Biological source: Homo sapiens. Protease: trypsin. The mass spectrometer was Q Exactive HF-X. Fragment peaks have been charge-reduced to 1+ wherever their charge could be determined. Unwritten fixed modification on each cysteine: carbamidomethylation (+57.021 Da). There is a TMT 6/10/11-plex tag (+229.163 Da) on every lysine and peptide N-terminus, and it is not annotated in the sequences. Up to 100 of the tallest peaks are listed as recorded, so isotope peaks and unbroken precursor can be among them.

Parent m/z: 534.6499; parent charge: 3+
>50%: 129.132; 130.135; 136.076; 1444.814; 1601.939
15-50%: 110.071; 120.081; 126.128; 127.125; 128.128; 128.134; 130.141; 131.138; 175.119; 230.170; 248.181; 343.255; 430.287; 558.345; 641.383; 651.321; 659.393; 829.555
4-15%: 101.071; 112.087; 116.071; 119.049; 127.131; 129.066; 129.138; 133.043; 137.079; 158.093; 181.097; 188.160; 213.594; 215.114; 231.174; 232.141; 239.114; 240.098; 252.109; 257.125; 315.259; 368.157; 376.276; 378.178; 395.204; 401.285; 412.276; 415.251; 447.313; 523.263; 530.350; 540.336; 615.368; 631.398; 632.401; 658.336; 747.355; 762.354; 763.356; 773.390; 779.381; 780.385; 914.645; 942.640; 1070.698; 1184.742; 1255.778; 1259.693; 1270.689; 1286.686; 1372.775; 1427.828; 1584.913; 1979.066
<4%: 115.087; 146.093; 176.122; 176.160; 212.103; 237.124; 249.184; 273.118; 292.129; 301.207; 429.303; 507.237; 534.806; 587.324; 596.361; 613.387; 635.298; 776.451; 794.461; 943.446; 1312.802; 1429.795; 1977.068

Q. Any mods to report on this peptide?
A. No.

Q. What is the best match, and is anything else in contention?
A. IKELQNAGDR
Chance of being right: 0.99
Also possible: none

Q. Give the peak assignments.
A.
1601.939: precursor
130.135: reporter ion
129.132: reporter ion
128.134: reporter ion
230.170: tag ion
130.141: reporter ion
131.138: reporter ion
175.119: y1
126.128: reporter ion
343.255: b1
127.125: reporter ion
829.555: b3
128.128: reporter ion
127.131: reporter ion
1184.742: b6
129.138: reporter ion
1070.698: b5
315.259: a1
101.071: imm. Q
158.093: y1-NH3
1427.828: b9
1259.693: y9
942.640: b4
112.087: imm. R-NH3
231.174: tag ion 13C
1255.778: b7
773.390: y7
914.645: a4
273.118: y2-NH3
176.122: y1 13C
1312.802: b8

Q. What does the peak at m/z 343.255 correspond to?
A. m/z 343.255 is assigned as b1, that is, the first residue (I), charge 1+.

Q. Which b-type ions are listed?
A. b1, b3, b4, b5, b6, b7, b8 and b9.

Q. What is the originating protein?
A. Plectin (PLEC, Q15149), residues 809 to 818.

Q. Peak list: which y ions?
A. y1, y7 and y9.